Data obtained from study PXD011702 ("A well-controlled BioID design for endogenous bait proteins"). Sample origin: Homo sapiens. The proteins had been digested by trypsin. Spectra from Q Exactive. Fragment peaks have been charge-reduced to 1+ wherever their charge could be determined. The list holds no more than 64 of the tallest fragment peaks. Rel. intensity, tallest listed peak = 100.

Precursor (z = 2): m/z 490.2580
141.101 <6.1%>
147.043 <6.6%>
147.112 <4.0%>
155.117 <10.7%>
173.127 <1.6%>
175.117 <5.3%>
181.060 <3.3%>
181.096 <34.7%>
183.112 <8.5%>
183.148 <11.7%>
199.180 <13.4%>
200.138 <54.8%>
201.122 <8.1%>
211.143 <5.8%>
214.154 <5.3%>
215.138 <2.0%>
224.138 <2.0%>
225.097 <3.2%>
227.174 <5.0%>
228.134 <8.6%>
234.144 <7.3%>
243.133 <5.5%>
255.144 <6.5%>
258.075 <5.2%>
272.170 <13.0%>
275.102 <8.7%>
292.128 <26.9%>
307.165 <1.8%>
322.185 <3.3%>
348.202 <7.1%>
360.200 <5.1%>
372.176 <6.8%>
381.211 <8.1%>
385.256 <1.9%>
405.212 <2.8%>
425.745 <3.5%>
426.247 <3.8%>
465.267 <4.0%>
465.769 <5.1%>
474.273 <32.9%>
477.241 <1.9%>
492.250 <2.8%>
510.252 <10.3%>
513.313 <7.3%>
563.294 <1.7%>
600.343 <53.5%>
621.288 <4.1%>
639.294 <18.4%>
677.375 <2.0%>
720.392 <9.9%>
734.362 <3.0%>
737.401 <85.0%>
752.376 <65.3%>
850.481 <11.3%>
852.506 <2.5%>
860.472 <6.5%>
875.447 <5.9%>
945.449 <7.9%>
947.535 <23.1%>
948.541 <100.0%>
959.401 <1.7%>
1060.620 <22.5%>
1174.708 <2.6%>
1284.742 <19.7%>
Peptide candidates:
* NILEEFSK, probability 0.99
Modifications: none | Molecular formula: C44H70N10O15 | Error: -0.8 ppm | Share of listed intensity explained: 23% | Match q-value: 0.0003 | Protein: Heterogeneous nuclear ribonucleoprotein R (HNRNPR, O43390) | Protein positions: 261-268 | Taxon: Homo sapiens | Peptide ends: one end was not made by the enzyme
Peak labels: 752.376 = y6 | 200.138 = a2 | 639.294 = y5 | 510.252 = y4 | 228.134 = b2 | 381.211 = y3 | 234.144 = y2 | 372.176 = internal-LEE | 621.288 = y5-H2O | 147.112 = y1 | 734.362 = y6-H2O